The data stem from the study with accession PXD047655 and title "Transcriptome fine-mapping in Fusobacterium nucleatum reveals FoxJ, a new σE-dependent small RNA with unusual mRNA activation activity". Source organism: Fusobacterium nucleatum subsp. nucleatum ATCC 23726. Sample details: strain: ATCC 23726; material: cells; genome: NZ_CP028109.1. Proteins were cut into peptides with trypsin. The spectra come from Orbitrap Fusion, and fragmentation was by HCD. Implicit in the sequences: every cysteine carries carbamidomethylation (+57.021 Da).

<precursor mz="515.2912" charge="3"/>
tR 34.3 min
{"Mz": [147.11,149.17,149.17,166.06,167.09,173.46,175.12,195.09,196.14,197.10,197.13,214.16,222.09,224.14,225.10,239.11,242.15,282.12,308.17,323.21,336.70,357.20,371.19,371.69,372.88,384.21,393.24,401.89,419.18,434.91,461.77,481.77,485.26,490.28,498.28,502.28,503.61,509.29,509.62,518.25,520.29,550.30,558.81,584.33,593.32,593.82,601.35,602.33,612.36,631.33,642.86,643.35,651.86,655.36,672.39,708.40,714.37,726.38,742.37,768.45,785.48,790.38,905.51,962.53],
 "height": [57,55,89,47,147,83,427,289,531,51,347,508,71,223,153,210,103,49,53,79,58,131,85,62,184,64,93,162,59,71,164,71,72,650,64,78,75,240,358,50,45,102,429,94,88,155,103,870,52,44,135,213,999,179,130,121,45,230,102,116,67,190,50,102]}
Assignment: QIVSHGHIAVNGRR (99%)
Mods: none | Error: +1.7 ppm | Intensity explained: 76% | Bonds covered: 11 of 13 | Protein match: Small ribosomal subunit protein uS4 (rpsD, Q8RE43) | Species: Fusobacterium nucleatum | Order not shown by the fragments: N11-R13
Annotation: 167.09 (internal-HG-CO); 175.12 (y1); 195.09 (internal-HG); 197.10 (internal-SH-CO); 214.16 (a2); 224.14 (b2-H2O); 225.10 (internal-SH); 242.15 (b2); 282.12 (internal-SHG); 308.17 (internal-GHI); 323.21 (b3-H2O); 336.70 (y6++); 371.19 (b7-H2O++); 371.69 (b7-NH3++); 393.24 (y7++); 401.89 (y11+++); 419.18 (internal-SHGH); 434.91 (y12+++); 461.77 (y8++); 481.77 (y9-NH3++); 485.26 (y4-NH3); 490.28 (y9++); 502.28 (y4); 509.29 (parent-H2O+++); 509.62 (parent-NH3+++); 550.30 (y10-NH3++); 558.81 (y10++); 584.33 (y5-NH3); 593.32 (y11-H2O++); 593.82 (y11-NH3++); 601.35 (y5); 602.33 (y11++); 642.86 (y12-H2O++); 643.35 (y12-NH3++); 651.86 (y12++); 655.36 (y6-NH3); 672.39 (y6); 708.40 (y13++); 742.37 (b7-NH3); 768.45 (y7-NH3); 785.48 (y7); 905.51 (y8-NH3); 962.53 (y9-NH3)